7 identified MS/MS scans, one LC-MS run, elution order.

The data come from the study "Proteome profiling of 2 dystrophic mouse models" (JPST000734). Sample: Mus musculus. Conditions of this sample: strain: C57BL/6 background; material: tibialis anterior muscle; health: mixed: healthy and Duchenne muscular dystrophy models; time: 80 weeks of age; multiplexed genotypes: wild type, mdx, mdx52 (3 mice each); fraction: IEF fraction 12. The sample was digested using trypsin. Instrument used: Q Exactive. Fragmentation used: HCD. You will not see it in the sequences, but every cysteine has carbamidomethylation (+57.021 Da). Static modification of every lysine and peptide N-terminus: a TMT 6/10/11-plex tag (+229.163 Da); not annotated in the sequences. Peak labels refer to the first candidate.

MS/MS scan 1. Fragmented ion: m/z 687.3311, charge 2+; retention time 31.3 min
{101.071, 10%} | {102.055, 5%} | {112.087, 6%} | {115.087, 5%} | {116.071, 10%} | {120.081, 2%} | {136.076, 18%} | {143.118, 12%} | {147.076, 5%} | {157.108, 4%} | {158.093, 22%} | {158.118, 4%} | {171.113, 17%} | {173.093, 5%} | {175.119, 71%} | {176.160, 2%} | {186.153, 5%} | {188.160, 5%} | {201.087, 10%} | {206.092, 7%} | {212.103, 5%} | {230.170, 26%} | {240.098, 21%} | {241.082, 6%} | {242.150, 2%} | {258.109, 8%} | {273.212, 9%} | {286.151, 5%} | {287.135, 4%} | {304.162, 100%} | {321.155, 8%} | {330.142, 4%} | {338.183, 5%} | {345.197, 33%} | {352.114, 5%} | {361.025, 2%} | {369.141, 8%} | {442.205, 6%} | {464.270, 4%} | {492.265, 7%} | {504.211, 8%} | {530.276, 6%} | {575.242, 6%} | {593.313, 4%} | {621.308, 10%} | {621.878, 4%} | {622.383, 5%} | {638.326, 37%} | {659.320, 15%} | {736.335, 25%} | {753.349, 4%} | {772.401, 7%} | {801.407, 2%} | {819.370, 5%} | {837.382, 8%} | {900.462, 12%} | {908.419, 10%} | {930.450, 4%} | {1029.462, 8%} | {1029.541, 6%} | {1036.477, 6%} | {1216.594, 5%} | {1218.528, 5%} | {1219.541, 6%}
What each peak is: y1 at 175.12, y2 at 338.18, y5 at 638.33, y6 at 753.35, y8 at 1029.46, b1 at 345.20, b2 at 492.27, b3 at 621.31, b4 at 736.34, b5 at 837.38, b6 at 908.42, b7 at 1036.48, y1-H2O at 157.11, y1-NH3 at 158.09, y2-NH3 at 321.16, b5-H2O at 819.37, a2 at 464.27, a3 at 593.31, TA internal at 173.09, immonium Q at 101.07, immonium E at 102.06, immonium R-NH3 at 112.09, immonium F at 120.08, immonium Y at 136.08, tag ion at 230.17
Peptide matches:
1) DFEDTAQYR (confidence 99%)
Elemental formula: C57[13C]4H89N14[15N]O21
Monoisotopic mass: 1372.6462 Da
Bonds covered: 8 of 8
Protein match: Myomesin-1 (Myom1, Q62234)

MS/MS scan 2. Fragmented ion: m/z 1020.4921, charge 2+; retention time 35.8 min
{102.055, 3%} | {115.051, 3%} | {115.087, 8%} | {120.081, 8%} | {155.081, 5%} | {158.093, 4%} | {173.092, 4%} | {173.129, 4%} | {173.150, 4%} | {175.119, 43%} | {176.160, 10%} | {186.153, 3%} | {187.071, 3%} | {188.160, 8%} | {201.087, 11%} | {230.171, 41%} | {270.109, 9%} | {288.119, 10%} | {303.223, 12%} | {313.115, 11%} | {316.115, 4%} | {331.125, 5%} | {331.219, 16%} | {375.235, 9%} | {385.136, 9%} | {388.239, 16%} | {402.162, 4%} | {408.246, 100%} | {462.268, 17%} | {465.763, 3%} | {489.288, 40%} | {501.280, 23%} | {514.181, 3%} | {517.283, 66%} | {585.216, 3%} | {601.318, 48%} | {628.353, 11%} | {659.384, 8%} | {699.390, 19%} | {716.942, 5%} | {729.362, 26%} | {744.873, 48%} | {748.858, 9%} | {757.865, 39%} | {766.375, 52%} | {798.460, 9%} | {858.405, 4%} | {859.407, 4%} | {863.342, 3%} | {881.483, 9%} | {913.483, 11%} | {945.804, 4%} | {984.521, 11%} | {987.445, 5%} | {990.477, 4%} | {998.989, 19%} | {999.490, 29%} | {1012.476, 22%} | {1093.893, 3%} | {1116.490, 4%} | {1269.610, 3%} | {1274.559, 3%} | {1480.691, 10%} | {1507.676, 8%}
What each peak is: y1 at 175.12, y3 at 375.24, y4 at 462.27, b1 at 331.22, b2 at 388.24, b3 at 517.28, b5 at 729.36, b6 at 858.41, b7 at 987.45, b8 at 1116.49, b10 at 1274.56, y1-NH3 at 158.09, a1 at 303.22, a3 at 489.29, EGT-H2O internal at 270.11, EGT internal at 288.12, EEG internal at 316.12, immonium E at 102.06, immonium F at 120.08, tag ion at 230.17, b6 13C at 859.41
Peptide matches:
1) TGEPDEEEGTFRSSIR as its M+1 isotope (confidence 90%)
Elemental formula: C82[13C]4H136N23[15N]O33
Monoisotopic mass: 2037.9806 Da
Bonds covered: 11 of 15
Protein match: Phospholemman (Fxyd1, Q9Z239)

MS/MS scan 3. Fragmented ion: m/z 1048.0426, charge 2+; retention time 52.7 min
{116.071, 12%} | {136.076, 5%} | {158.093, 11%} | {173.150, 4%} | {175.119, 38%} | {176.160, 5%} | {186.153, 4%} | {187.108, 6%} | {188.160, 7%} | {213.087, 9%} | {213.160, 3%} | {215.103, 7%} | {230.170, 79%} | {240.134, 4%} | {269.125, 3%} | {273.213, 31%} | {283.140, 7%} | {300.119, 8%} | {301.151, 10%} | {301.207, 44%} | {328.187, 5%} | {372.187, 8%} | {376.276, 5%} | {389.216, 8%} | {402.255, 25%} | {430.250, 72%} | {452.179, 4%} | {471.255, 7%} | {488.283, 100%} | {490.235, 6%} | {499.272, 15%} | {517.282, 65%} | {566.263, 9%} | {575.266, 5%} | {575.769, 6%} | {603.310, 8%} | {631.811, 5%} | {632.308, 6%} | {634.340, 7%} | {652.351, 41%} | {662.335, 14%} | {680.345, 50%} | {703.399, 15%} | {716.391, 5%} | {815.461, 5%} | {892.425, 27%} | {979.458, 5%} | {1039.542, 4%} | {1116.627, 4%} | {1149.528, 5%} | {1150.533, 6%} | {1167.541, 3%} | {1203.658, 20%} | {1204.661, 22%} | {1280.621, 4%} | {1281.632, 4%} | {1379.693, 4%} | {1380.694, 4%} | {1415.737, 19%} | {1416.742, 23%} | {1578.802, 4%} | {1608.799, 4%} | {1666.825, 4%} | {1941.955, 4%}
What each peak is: y1 at 175.12, y3 at 389.22, y4 at 488.28, y5 at 603.31, y6 at 716.39, y7 at 815.46, y10 at 1116.63, y11 at 1203.66, y13 at 1415.74, y14 at 1578.80, b1 at 301.21, b2 at 430.25, b3 at 517.28, b4 at 680.35, b6 at 892.43, b7 at 979.46, b9 at 1167.54, b10 at 1280.62, b11 at 1379.69, y1-NH3 at 158.09, y2-NH3 at 301.15, y3-NH3 at 372.19, y4-NH3 at 471.26, b3-H2O at 499.27, b4-H2O at 662.34, b9-H2O at 1149.53, a1 at 273.21, a2 at 402.26, a4 at 652.35, DV-CO internal at 187.11, PD internal at 213.09, LV internal at 213.16, DV internal at 215.10, PDS internal at 300.12, VID internal at 328.19, immonium Y at 136.08, tag ion at 230.17, b9-H2O 13C at 1150.53, y11 13C at 1204.66, b10 13C at 1281.63, b11 13C at 1380.69, y13 13C at 1416.74
Peptide matches:
1) AESYPDSSTLVIDVAE[+14.0157]R (confidence 90%)
Elemental formula: C88[13C]4H148N21[15N]O33
Monoisotopic mass: 2094.0684 Da
Bonds covered: 13 of 16
Protein match: Myosin-binding protein C, slow-type (Mybpc1, A0A571BEN1)

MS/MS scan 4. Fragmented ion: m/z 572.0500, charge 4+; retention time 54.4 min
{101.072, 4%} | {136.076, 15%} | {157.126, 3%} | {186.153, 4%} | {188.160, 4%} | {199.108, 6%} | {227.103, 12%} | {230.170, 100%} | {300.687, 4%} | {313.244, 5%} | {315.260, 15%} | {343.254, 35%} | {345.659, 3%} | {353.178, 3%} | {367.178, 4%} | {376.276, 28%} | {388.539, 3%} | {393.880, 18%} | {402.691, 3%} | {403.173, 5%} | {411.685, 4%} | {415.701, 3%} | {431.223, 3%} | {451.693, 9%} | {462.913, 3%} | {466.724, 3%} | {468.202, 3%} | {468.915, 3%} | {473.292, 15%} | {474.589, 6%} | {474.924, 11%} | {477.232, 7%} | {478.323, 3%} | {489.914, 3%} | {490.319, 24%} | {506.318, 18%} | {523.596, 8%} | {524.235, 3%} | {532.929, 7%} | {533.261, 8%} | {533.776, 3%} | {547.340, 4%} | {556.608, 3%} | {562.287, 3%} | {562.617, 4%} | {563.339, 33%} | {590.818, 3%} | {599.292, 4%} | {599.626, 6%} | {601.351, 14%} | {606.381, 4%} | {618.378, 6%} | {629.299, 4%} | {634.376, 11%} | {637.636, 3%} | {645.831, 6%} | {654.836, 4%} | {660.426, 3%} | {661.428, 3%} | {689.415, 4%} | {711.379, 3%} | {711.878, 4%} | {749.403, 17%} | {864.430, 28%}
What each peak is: y1 at 376.28, y2 at 490.32, y3 at 618.38, y4 at 689.42, y6++ at 477.23, y7++ at 533.78, y9++ at 654.84, y10++ at 711.38, b1 at 343.25, b2 at 506.32, b3 at 563.34, b4 at 634.38, b5 at 749.40, b6 at 864.43, y2-NH3 at 473.29, y3-NH3 at 601.35, y9-H2O++ at 645.83, a1 at 315.26, a2 at 478.32, a4 at 606.38, immonium Q at 101.07, immonium Y at 136.08, tag ion at 230.17, y10++ 13C at 711.88
Peptide matches:
1) IYGADDIELLPEAQNK with a calcium ion in place of two protons (+37.947 Da) (unlocalised) (confidence 90%)
Protein match: C-1-tetrahydrofolate synthase, cytoplasmic (Mthfd1, Q922D8)

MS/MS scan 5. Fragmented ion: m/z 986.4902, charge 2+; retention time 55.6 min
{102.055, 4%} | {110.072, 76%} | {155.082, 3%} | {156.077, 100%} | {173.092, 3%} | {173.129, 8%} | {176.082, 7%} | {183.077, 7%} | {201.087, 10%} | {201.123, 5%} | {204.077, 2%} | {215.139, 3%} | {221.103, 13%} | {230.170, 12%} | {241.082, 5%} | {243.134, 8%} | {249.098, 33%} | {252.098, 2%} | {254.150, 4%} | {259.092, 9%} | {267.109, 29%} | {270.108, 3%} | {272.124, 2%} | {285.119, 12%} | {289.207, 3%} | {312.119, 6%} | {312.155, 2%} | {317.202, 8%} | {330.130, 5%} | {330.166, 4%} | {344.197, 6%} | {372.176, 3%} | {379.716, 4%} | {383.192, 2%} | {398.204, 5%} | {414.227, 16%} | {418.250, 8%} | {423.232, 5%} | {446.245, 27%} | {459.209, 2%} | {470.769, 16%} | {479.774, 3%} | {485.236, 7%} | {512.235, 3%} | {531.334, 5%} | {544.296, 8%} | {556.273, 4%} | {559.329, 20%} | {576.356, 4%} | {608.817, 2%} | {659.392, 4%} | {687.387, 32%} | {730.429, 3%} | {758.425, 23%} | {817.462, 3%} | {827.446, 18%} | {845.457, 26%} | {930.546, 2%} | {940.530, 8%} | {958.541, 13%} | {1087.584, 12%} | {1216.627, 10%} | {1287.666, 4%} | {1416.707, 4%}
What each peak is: y1 at 156.08, y2 at 285.12, y3 at 398.20, y4 at 485.24, y5 at 556.27, b1 at 317.20, b2 at 446.25, b3 at 559.33, b4 at 687.39, b5 at 758.43, b6 at 845.46, b7 at 958.54, b8 at 1087.58, b9 at 1216.63, b10 at 1287.67, b11 at 1416.71, y2-H2O at 267.11, b6-H2O at 827.45, b7-H2O at 940.53, a1 at 289.21, a2 at 418.25, a3 at 531.33, a4 at 659.39, a5 at 730.43, a6 at 817.46, a7 at 930.55, EA-CO internal at 173.09, SL-CO internal at 173.13, EA-H2O internal at 183.08, EA internal at 201.09, SL internal at 201.12, EL-CO internal at 215.14, EE-H2O internal at 241.08, EL internal at 243.13, EE internal at 259.09, AEA internal at 272.12, EEA-H2O internal at 312.12, SLE-H2O internal at 312.16, EEA internal at 330.13, SLE internal at 330.17, LEE internal at 372.18, SLEE internal at 459.21, immonium E at 102.06, immonium H at 110.07, tag ion at 230.17
Peptide matches:
1) SELQASLEEAEASLEH (confidence 99%)
Elemental formula: C80[13C]4H135N20[15N]O33
Monoisotopic mass: 1970.9636 Da
Bonds covered: 15 of 15
Protein match: Myosin-4 (Myh4, Q5SX39)

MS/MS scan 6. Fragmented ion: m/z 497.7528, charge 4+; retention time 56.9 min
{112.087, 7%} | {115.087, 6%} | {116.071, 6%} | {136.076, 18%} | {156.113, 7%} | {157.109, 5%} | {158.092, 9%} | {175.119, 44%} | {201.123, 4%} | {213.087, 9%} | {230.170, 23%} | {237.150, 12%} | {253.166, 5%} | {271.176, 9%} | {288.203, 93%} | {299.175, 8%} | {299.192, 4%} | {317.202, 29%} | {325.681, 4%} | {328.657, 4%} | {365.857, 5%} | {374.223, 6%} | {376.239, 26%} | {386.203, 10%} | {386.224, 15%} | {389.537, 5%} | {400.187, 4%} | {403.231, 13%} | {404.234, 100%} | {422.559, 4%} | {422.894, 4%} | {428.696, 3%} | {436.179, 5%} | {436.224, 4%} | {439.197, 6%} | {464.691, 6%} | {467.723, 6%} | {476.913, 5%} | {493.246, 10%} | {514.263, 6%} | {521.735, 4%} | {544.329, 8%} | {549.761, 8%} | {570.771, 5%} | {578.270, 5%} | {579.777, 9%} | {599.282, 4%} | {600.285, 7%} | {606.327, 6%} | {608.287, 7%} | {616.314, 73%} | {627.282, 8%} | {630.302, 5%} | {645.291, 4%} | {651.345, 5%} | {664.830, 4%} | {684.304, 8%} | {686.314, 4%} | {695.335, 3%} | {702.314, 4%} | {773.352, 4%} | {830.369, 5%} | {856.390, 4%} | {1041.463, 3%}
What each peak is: y1 at 175.12, y2 at 288.20, y3 at 403.23, y10++ at 579.78, y11++ at 630.30, b1 at 317.20, b2 at 404.23, b4 at 616.31, y1-H2O at 157.11, y1-NH3 at 158.09, y2-NH3 at 271.18, y3-NH3 at 386.20, y10-H2O++ at 570.77, b2-H2O at 386.22, a2 at 376.24, precursor-H2O++++ at 493.25, PD internal at 213.09, immonium R-NH3 at 112.09, immonium Y at 136.08, tag ion at 230.17
Peptide matches:
1) SSPDLTGVVAVYEDLR with a calcium ion in place of two protons (+37.947 Da) (unlocalised) (confidence 90%)
Protein match: Target of Myb1 membrane trafficking protein (Tom1, O88746)

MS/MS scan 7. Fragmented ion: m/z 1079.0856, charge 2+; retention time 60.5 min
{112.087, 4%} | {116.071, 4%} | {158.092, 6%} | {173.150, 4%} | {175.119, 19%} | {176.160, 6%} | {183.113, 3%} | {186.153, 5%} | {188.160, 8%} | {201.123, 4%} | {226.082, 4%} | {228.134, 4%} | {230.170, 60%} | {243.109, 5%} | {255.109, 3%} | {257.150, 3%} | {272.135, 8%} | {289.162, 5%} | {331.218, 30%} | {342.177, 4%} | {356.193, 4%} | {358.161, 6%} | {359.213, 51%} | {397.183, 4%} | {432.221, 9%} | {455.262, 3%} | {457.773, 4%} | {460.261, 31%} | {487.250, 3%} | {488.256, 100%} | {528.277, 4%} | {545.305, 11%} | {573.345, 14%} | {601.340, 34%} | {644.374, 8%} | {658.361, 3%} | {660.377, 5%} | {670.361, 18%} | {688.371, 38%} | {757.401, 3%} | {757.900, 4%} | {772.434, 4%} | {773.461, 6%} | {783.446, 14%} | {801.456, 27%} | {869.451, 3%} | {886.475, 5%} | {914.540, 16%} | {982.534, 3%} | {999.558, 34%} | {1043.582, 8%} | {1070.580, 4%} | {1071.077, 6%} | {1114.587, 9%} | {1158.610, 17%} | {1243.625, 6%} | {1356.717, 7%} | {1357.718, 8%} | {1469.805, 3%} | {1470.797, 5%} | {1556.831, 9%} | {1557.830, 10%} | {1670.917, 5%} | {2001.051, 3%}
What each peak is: y1 at 175.12, y2 at 289.16, y3 at 432.22, y4 at 545.31, y5 at 644.37, y6 at 772.43, y7 at 886.48, y8 at 999.56, y9 at 1114.59, y10 at 1243.63, y11 at 1356.72, y12 at 1469.81, y13 at 1556.83, b1 at 359.21, b2 at 488.26, b3 at 601.34, b4 at 688.37, b5 at 801.46, b6 at 914.54, b7 at 1043.58, b8 at 1158.61, y1-NH3 at 158.09, y2-NH3 at 272.14, y4-NH3 at 528.28, y7-NH3 at 869.45, y8-NH3 at 982.53, b4-H2O at 670.36, b5-H2O at 783.45, a1 at 331.22, a2 at 460.26, a3 at 573.35, a4 at 660.38, a5 at 773.46, precursor-NH3++ at 1070.58, IS-H2O internal at 183.11, IS internal at 201.12, LN internal at 228.13, NQ internal at 243.11, IE[+14.0157] internal at 257.15, NQV internal at 342.18, LNQ internal at 356.19, LED internal at 358.16, LNQV internal at 455.26, immonium R-NH3 at 112.09, tag ion at 230.17, precursor-NH3++ 13C at 1071.08, y11 13C at 1357.72, y12 13C at 1470.80, y13 13C at 1557.83
Peptide matches:
1) EEISLLEDLNQVIE[+14.0157]NR (confidence 90%)
Elemental formula: C90[13C]4H158N23[15N]O33
Monoisotopic mass: 2156.1528 Da
Bonds covered: 15 of 15
Protein match: Sarcalumenin (Srl, Q7TQ48)